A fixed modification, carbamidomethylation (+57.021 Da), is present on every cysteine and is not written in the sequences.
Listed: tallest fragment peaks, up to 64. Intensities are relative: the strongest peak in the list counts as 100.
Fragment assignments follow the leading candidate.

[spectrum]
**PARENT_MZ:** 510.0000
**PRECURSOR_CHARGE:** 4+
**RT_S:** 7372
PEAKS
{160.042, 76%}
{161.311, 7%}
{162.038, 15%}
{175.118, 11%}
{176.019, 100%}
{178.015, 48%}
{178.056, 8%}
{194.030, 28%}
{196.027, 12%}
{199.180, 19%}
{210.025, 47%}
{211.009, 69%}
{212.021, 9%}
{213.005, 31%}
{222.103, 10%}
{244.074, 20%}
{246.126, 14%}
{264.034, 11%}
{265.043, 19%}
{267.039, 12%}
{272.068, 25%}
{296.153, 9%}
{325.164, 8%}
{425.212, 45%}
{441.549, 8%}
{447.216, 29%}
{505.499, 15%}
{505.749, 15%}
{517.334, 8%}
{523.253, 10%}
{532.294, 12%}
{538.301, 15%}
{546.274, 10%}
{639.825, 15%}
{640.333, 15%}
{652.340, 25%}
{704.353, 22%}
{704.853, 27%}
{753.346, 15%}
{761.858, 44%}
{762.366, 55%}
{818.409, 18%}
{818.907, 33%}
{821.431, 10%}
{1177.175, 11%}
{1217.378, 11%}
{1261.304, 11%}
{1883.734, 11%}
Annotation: 762.366 y11++ 13C | 425.212 y3 | 761.858 y11++ | 818.907 y12++ 13C | 704.853 y10++ 13C | 272.068 b2-NH3 | 652.340 y5 | 704.353 y10++ | 818.409 y12++ | 538.301 y4 | 753.346 y11-NH3++ | 639.825 y9++ | 505.749 prec-NH3++++ | 505.499 prec-H2O++++ | 175.118 y1
Peptide call: QCLLDEFRWHNISYR (99%)
Molecular formula: C91H133N27O25S; Error: +1.1 ppm; Matched intensity: 35%; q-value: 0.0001; Neutral mass: 2035.971 Da

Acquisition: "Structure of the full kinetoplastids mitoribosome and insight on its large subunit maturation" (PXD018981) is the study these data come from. Organisms in this study: Leishmania tarentolae and Trypanosoma cruzi cruzi. Proteolysis: trypsin. Spectra were acquired on Q Exactive.